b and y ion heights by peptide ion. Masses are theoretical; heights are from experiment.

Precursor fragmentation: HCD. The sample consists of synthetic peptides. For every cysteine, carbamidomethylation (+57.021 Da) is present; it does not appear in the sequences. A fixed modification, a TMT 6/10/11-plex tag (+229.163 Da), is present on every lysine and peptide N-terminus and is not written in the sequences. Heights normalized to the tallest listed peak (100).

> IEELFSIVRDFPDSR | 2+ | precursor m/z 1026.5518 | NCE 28
```text
175.119 | 3 [y1]
262.151 | 100 [y2]
343.254 | 1 [b1]
472.297 | 2 [b2]
474.231 | 3 [y4]
601.339 | 3 [b3]
621.299 | 37 [y5]
726.386 | 1 [y12²⁺]
736.326 | 2 [y6]
790.907 | 2 [y13²⁺]
895.980 | 3 [b13²⁺]
948.524 | 9 [b6]
1431.804 | 8 [b10]
1790.953 | 5 [b13]
```

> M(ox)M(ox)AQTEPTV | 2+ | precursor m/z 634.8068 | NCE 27
```text
219.134 | 9 [y2]
316.187 | 100 [y3]
445.229 | 2 [y4]
524.241 | 1 [b2]
595.278 | 4 [b3]
723.337 | 11 [b4]
824.384 | 8 [b5]
953.427 | 88 [b6]
```

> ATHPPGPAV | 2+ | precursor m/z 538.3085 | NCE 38
```text
189.123 | 1 [y2]
286.176 | 15 [y3]
301.207 | 9 [b1]
318.687 | 7 [b4²⁺]
343.198 | 7 [y4]
367.213 | 1 [b5²⁺]
395.724 | 26 [b6²⁺]
402.255 | 38 [b2]
440.250 | 27 [y5]
444.250 | 3 [b7²⁺]
479.769 | 13 [b8²⁺]
537.303 | 86 [y6]
539.314 | 100 [b3]
636.367 | 2 [b4]
790.441 | 3 [b6]
```

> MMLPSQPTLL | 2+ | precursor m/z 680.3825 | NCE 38
```text
132.102 | 1 [y1]
245.186 | 11 [y2]
346.234 | 1 [y3]
361.211 | 10 [b1]
443.286 | 10 [y4]
492.251 | 38 [b2]
605.335 | 100 [b3]
702.388 | 2 [b4]
789.420 | 18 [b5]
917.479 | 34 [b6]
1115.579 | 2 [b8]
```

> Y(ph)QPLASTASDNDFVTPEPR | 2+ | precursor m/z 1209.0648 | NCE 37
```text
175.119 | 19 [y1]
272.172 | 100 [y2]
473.200 | 75 [b1]
498.267 | 28 [y4]
599.315 | 21 [y5]
601.258 | 99 [b2]
698.311 | 6 [b3]
811.395 | 39 [b4]
845.452 | 55 [y7]
882.432 | 29 [b5]
969.464 | 7 [b6]
1074.521 | 38 [y9]
1276.580 | 9 [y11]
1343.608 | 9 [b10]
1347.618 | 11 [y12]
1448.665 | 6 [y13]
1535.697 | 16 [y14]
1572.678 | 6 [b12]
1606.734 | 19 [y15]
1719.818 | 7 [y16]
1816.871 | 30 [y17]
```

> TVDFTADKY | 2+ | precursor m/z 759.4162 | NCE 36
```text
331.218 | 42 [b1]
430.286 | 21 [b2]
539.339 | 100 [y2]
545.313 | 99 [b3]
654.366 | 15 [y3]
668.879 | 12 [b8²⁺]
692.382 | 18 [b4]
725.403 | 16 [y4]
793.429 | 18 [b5]
826.451 | 15 [y5]
864.466 | 10 [b6]
973.519 | 31 [y6]
979.493 | 41 [b7]
1088.546 | 16 [y7]
1187.615 | 12 [y8]
```

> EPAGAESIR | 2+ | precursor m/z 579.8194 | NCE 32
```text
175.119 | 57 [y1]
288.203 | 5 [y2]
359.213 | 100 [b1]
375.235 | 29 [y3]
400.717 | 5 [y8²⁺]
456.266 | 3 [b2]
504.278 | 2 [y4]
527.303 | 8 [b3]
575.315 | 2 [y5]
584.324 | 16 [b4]
```

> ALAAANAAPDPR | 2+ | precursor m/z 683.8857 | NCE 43
```text
175.119 | 28 [y1]
272.172 | 100 [y2]
301.207 | 14 [b1]
414.291 | 13 [b2]
485.328 | 16 [b3]
556.366 | 13 [b4]
627.403 | 7 [b5]
741.446 | 8 [b6]
812.483 | 5 [b7]
883.520 | 2 [b8]
```

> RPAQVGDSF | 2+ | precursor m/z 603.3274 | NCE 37
```text
166.086 | 14 [y1]
253.118 | 13 [y2]
341.714 | 11 [b4²⁺]
386.271 | 9 [b1]
391.248 | 4 [b5²⁺]
419.758 | 7 [b6²⁺]
477.272 | 100 [b7²⁺]
520.788 | 10 [b8²⁺]
524.235 | 1 [y5]
554.361 | 5 [b3]
682.420 | 8 [b4]
781.488 | 2 [b5]
820.384 | 2 [y8]
838.510 | 3 [b6]
953.537 | 10 [b7]
1040.569 | 1 [b8]
```

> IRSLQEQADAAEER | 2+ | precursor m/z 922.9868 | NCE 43
```text
175.119 | 100 [y1]
304.162 | 77 [y2]
343.254 | 27 [b1]
433.204 | 5 [y3]
499.355 | 12 [b2]
504.241 | 5 [y4]
542.819 | 23 [b7²⁺]
575.278 | 87 [y5]
578.338 | 9 [b8²⁺]
586.387 | 3 [b3]
635.851 | 81 [b9²⁺]
671.370 | 13 [b10²⁺]
690.305 | 5 [y6]
699.471 | 8 [b4]
706.888 | 3 [b11²⁺]
761.342 | 3 [y7]
827.530 | 5 [b5]
889.401 | 7 [y8]
956.573 | 11 [b6]
1018.444 | 3 [y9]
1084.631 | 4 [b7]
1146.502 | 2 [y10]
1155.668 | 2 [b8]
1259.586 | 2 [y11]
1270.695 | 21 [b9]
1346.618 | 3 [y12]
```

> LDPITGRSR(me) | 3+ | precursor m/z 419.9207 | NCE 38
```text
189.135 | 7 [y1]
245.148 | 2 [y4²⁺]
276.167 | 4 [y2]
295.672 | 4 [y5²⁺]
343.254 | 11 [b1]
352.214 | 3 [y6²⁺]
400.741 | 100 [y7²⁺]
458.281 | 75 [b2]
489.289 | 3 [y4]
555.334 | 13 [b3]
590.337 | 8 [y5]
668.418 | 2 [b4]
703.421 | 2 [y6]
800.474 | 2 [y7]
```

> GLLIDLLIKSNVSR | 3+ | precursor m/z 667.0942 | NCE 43
```text
175.119 | 38 [y1]
262.151 | 7 [y2]
287.192 | 25 [b1]
361.219 | 4 [y3]
400.276 | 44 [b2]
460.280 | 5 [y6²⁺]
475.262 | 5 [y4]
513.360 | 53 [b3]
516.822 | 9 [y7²⁺]
562.294 | 18 [y5]
573.364 | 7 [y8²⁺]
626.444 | 18 [b4]
629.906 | 53 [y9²⁺]
687.419 | 7 [y10²⁺]
719.494 | 12 [b9²⁺]
741.471 | 100 [b5]
743.961 | 7 [y11²⁺]
763.010 | 6 [b10²⁺]
800.503 | 8 [y12²⁺]
820.032 | 10 [b11²⁺]
854.555 | 25 [b6]
857.045 | 2 [y13²⁺]
869.566 | 2 [b12²⁺]
913.082 | 7 [b13²⁺]
919.552 | 11 [y6]
967.639 | 16 [b7]
1032.636 | 11 [y7]
1080.723 | 4 [b8]
1145.720 | 6 [y8]
1258.804 | 5 [y9]
1373.831 | 6 [y10]
1486.915 | 3 [y11]
```